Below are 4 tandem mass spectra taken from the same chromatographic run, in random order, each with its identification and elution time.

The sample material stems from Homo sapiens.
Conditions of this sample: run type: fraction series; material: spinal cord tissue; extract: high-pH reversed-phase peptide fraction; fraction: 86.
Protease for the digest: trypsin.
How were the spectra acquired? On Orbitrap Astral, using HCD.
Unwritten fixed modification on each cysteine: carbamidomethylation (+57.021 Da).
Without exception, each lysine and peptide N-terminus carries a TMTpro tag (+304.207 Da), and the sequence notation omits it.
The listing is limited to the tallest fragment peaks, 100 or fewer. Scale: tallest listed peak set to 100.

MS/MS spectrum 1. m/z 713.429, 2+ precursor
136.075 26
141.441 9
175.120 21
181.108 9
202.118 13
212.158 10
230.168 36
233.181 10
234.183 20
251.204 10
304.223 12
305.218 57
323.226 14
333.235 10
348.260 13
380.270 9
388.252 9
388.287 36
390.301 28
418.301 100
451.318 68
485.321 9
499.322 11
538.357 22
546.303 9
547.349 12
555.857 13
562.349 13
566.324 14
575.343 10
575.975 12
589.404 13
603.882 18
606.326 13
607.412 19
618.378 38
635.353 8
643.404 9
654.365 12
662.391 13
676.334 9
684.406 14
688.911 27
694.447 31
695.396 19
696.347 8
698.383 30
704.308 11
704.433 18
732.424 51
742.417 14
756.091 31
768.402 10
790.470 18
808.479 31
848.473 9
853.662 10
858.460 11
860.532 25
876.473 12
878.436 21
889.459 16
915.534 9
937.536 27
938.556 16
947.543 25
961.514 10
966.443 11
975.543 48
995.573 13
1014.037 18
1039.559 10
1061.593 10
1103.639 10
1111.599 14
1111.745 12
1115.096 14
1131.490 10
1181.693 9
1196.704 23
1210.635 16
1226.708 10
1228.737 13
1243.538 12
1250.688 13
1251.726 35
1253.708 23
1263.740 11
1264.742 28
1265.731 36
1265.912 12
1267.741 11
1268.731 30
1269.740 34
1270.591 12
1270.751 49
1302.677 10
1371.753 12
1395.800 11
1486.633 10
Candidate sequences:
1) LAENSGVK | 99%
Ion assignments:
a1+	390.301
b1+	418.301
y1+	451.318
y3-H2O+	589.404
y3+	607.412
b3+	618.378
y4+	694.447
precursor-H2O++	704.433
b4+	732.424
y5-H2O+	790.470
y5+	808.479
b6-H2O+	858.460
b6+	876.473
y6+	937.536
b7+	975.543
Recorded at 3.0 min

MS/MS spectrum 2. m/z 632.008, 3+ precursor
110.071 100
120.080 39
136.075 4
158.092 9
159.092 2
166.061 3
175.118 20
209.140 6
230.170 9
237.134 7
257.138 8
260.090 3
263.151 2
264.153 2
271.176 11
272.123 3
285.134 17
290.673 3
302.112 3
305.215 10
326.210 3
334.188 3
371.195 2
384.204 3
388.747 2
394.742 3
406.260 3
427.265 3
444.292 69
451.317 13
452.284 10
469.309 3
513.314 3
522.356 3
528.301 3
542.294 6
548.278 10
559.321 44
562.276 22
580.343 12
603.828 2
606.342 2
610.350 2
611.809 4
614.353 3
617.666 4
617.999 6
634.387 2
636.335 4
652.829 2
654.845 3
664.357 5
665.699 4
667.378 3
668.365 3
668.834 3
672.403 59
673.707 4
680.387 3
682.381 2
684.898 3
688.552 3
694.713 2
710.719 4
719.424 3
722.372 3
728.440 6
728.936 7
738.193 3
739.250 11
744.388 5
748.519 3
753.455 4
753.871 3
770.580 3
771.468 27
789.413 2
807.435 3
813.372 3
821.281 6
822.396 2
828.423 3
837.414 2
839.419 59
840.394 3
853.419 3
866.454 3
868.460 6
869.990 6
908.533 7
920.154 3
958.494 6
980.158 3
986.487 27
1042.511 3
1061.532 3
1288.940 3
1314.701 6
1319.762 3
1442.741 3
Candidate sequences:
1) FQSGDFHVIN[Deamidated]GVLR | 99%
Ion assignments:
Imm-H	110.071
Imm-F	120.080
y1-NH3+	158.092
y1+	175.118
int. HV-CO	209.140
int. HV	237.134
int. FH-CO	257.138
y2-NH3+	271.176
int. N[Deamidated]GV	272.123
int. FH	285.134
cleaved tag	305.215
int. FHV	384.204
y4-NH3+	427.265
y4+	444.292
b1+	452.284
y9++	528.301
y5-NH3+	542.294
y5+	559.321
b7++	562.276
b2+	580.343
b8++	611.809
b3+	667.378
b9++	668.365
y6+	672.403
y7+	771.468
b5-NH3+	822.396
b5+	839.419
y8+	908.533
a6+	958.494
b6+	986.487
y12+	1314.701
y13+	1442.741
Recorded at 9.1 min

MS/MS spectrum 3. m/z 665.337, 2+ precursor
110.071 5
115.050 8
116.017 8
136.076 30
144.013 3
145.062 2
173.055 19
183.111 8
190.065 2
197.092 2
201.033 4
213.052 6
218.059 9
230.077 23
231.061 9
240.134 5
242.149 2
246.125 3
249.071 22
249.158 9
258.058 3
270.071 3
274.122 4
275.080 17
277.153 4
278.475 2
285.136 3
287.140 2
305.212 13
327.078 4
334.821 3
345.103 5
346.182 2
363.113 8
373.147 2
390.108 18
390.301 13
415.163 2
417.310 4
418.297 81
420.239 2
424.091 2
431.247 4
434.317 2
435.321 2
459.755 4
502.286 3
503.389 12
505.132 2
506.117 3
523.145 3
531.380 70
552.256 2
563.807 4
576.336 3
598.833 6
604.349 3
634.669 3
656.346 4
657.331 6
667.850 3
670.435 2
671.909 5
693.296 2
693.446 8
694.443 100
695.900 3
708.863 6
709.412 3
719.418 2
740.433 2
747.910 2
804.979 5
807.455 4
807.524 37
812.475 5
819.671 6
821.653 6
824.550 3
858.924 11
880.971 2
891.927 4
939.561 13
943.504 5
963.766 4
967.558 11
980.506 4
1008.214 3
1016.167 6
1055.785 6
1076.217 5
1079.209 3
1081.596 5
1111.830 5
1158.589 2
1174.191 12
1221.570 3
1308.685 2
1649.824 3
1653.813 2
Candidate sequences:
1) LLYLCGGDD | 99%
Ion assignments:
int. GG	115.050
Imm-Y	136.076
int. GD-CO	145.062
int. GD	173.055
int. CG-CO	190.065
int. CG	218.059
int. GGD	230.077
y2-H2O+	231.061
int. LC-CO	246.125
y2+	249.071
int. LY-CO	249.158
int. LC	274.122
int. CGG	275.080
int. LY	277.153
cleaved tag	305.212
y4-H2O+	345.103
y4+	363.113
int. CGGD	390.108
a1+	390.301
b1+	418.297
a2+	503.389
y5-H2O+	505.132
y5+	523.145
b2+	531.380
b3+	694.443
b4+	807.524
a5+	939.561
b5+	967.558
b7+	1081.596
Recorded at 11.6 min

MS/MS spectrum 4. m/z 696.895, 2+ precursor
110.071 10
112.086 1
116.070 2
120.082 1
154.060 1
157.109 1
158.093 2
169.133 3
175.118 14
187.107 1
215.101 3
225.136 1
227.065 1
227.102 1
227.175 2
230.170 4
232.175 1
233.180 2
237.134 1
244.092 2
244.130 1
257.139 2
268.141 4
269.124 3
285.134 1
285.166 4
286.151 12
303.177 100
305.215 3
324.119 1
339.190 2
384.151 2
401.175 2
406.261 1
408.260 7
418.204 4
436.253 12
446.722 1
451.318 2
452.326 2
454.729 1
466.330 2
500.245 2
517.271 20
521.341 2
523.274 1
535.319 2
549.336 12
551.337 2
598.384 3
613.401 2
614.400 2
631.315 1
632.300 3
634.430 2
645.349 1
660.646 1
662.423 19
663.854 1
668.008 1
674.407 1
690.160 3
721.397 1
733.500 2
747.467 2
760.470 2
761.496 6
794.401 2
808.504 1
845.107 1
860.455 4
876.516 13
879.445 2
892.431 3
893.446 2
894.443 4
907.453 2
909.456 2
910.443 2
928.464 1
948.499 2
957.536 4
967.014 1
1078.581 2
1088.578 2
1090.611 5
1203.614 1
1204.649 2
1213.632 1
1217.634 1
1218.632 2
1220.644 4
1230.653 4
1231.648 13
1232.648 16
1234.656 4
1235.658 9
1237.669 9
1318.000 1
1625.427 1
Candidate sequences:
1) MLLVDVDQR | 99%
Ion assignments:
Imm-R-NH3	112.086
y1-H2O+	157.109
y1-NH3+	158.093
y1+	175.118
int. VD-CO	187.107
int. VD	215.101
int. LL	227.175
int. DQ	244.092
y2-H2O+	285.166
y2-NH3+	286.151
y2+	303.177
cleaved tag	305.215
y3-NH3+	401.175
a1+	408.260
y3+	418.204
b1+	436.253
y4-NH3+	500.245
y4+	517.271
a2+	521.341
b2+	549.336
y5+	632.300
a3+	634.430
b3+	662.423
a4+	733.500
b4+	761.496
b5+	876.516
y8+	957.536
b7+	1090.611
Recorded at 8.5 min